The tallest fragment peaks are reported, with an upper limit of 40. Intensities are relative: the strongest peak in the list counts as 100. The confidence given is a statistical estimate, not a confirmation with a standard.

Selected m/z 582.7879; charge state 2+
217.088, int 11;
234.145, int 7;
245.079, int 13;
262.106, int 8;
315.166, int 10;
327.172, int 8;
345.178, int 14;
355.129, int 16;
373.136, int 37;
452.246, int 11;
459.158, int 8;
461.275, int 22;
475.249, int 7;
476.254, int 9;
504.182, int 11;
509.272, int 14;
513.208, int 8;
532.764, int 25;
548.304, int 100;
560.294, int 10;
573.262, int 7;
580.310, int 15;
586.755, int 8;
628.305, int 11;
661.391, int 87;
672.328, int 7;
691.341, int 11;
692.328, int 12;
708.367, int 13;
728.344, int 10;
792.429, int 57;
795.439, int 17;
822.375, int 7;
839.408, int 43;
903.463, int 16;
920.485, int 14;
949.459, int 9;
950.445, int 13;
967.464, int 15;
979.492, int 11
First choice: DEQMLSVQSK
Estimated probability: 0.99
PTMs: none
Formula: C47H81N13O19S
Calculated monoisotopic mass: 1163.5492 Da
Error: +10.3 ppm
Bond coverage: 6 of 9
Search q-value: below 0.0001
Species: Homo sapiens
Precursor neutral mass: 1163.561 Da
Specificity: one end was not made by the enzyme
Residues the ladder does not order: D1-E2, V7-Q8, S9-K10
Fragment ions: y2 = 234.145; b2 = 245.079; internal SVQ = 315.166; y3-NH3 = 345.178; b3-H2O = 355.129; b3 = 373.136; y4 = 461.275; b4 = 504.182; y5 = 548.304; y6 = 661.391; y7 = 792.429; y8-NH3 = 903.463; y8 = 920.485

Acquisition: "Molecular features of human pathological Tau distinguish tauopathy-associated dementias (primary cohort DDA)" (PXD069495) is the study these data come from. This one is from Homo sapiens. Proteins were cut into peptides with trypsin. Acquisition was done on timsTOF Pro.